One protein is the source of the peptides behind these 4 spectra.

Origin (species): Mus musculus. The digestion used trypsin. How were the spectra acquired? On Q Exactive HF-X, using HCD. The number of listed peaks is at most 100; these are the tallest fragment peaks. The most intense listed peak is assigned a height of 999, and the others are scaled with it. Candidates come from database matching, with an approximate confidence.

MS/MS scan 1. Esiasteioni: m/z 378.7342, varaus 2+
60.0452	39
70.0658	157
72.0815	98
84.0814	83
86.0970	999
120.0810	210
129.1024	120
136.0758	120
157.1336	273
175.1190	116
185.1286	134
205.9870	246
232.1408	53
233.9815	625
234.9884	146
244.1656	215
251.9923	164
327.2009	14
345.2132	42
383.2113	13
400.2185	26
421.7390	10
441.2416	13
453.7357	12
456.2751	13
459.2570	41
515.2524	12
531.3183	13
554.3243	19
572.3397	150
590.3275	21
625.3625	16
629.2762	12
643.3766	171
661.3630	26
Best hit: LALNTPK
Assignment confidence: 0.99
Matched peaks: y2 at 244.1656, y3 at 345.2132, y4 at 459.2570, y5 at 572.3397, y6 at 643.3766, b2 at 185.1286, y1-H2O at 129.1024, y3-H2O at 327.2009, y4-H2O at 441.2416, y5-H2O at 554.3243, y6-H2O at 625.3625, a2 at 157.1336, int ALNT at 400.2185, imm. P at 70.0658, imm. K-NH3 at 84.0814, imm. L/I at 86.0970

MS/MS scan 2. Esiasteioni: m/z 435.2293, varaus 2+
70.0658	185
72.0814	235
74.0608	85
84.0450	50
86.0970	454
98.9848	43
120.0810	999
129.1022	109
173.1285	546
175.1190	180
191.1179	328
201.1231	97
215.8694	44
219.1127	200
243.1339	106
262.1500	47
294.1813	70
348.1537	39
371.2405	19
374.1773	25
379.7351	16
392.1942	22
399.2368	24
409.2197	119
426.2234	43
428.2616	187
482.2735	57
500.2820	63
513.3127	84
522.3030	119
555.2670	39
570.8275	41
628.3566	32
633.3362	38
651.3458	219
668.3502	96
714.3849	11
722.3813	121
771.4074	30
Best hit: FAELFSR
Assignment confidence: 0.99
Matched peaks: y1 at 175.1190, y2 at 262.1500, y3 at 409.2197, y4 at 522.3030, y5 at 651.3458, y6 at 722.3813, b2 at 219.1127, b3 at 348.1537, y3-NH3 at 392.1942, y5-H2O at 633.3362, a2 at 191.1179, prec-H2O++ at 426.2234, int EL at 243.1339, imm. E-H2O at 84.0450, imm. L/I at 86.0970, imm. F at 120.0810

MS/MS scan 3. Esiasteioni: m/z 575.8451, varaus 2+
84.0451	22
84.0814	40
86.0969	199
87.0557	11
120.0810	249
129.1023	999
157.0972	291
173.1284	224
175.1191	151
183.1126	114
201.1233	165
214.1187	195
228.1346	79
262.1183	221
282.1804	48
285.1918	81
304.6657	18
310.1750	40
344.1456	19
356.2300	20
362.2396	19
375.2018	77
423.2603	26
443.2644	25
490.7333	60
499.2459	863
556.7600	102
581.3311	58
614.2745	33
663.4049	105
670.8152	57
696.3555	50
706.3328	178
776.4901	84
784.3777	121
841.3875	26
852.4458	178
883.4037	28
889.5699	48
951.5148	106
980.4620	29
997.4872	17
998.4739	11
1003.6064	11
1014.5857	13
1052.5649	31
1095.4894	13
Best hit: FNLISLTSKK
Assignment confidence: 0.99
Matched peaks: y3 at 362.2396, y6 at 663.4049, y7 at 776.4901, y8 at 889.5699, y9 at 1003.6064, b2 at 262.1183, b3 at 375.2018, y1-H2O at 129.1023, imm. K-NH3 at 84.0814, imm. L/I at 86.0969, imm. N at 87.0557, imm. F at 120.0810

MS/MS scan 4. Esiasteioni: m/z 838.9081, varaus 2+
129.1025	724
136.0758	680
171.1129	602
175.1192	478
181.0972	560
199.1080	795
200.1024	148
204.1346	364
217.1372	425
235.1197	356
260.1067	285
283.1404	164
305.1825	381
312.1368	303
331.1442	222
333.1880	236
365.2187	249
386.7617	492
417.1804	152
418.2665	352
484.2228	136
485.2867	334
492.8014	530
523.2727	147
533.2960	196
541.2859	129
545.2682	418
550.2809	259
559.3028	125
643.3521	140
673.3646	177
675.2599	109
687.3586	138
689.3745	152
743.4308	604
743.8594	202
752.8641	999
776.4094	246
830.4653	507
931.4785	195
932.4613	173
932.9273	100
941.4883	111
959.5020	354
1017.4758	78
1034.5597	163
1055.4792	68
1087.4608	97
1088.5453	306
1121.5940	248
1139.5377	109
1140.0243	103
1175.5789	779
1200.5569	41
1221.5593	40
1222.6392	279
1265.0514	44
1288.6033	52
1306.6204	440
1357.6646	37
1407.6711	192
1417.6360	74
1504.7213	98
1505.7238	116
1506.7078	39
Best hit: ATPTMSEESPLDLTGK
Assignment confidence: 0.99
Matched peaks: y2 at 204.1346, y3 at 305.1825, y4 at 418.2665, y5 at 533.2960, y7 at 743.4308, y8 at 830.4653, y9 at 959.5020, y10 at 1088.5453, y11 at 1175.5789, y12 at 1306.6204, y13 at 1407.6711, y14 at 1504.7213, y14++ at 752.8641, y1-H2O at 129.1025, y9-H2O at 941.4883, y12-H2O at 1288.6033, y14-H2O++ at 743.8594, b5-H2O at 484.2228, int PTMS at 417.1804, y14 13C at 1505.7238

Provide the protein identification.
Signal-induced proliferation-associated 1-like protein 3 (Sipa1l3, G3X9J0).